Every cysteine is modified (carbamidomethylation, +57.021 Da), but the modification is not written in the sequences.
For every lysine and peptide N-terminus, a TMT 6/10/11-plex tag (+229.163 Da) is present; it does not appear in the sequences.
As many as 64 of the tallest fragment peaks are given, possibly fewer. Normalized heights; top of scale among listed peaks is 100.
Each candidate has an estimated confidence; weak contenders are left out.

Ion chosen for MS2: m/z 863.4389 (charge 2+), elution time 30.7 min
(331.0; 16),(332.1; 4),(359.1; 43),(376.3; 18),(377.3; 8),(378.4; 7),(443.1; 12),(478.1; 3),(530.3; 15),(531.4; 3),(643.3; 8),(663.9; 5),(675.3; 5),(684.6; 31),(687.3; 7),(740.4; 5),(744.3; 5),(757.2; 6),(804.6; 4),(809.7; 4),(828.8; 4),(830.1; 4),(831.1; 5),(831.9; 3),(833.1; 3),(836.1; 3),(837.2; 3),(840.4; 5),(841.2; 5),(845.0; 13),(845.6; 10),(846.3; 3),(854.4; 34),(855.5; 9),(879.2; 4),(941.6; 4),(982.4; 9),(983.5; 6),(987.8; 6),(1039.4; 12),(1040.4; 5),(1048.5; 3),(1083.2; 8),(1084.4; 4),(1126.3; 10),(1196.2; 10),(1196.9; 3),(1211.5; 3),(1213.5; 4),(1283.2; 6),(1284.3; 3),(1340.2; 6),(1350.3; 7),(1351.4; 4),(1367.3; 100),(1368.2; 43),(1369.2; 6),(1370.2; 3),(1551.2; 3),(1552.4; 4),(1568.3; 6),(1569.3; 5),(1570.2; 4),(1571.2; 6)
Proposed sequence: EPGSSGPQNLSGPGGR - near certain, 98%
Error: -0.7 ppm | Intensity explained: 65% | Bond coverage: 10 of 15 | Protein: Nonsense-mediated mRNA decay factor SMG9 (Smg9, Q9DB90) | Taxon: Mus musculus | Measured neutral mass: 1724.863 Da | Residues the ladder does not order: P2-G3, G12-R16
Fragment assignments:
  331.0 a1
  359.1 b1
  443.1 y5
  530.3 y6
  531.4 y6 iso1
  643.3 y7
  684.6 y15²⁺
  687.3 b5
  744.3 b6
  757.2 y8
  841.2 b7
  854.4 parent-H2O²⁺
  982.4 y10
  983.5 y10 iso1
  1039.4 y11
  1040.4 y11 iso1
  1083.2 b9
  1126.3 y12
  1196.2 b10 or y13-NH3
  1213.5 y13
  1367.3 y15
  1368.2 y15 iso1

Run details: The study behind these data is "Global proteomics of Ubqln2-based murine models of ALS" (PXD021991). The study covers Homo sapiens and Mus musculus. Digestion: trypsin. Fragment ions were generated by CID. The fragment scans are low resolution (about ±0.5 m/z).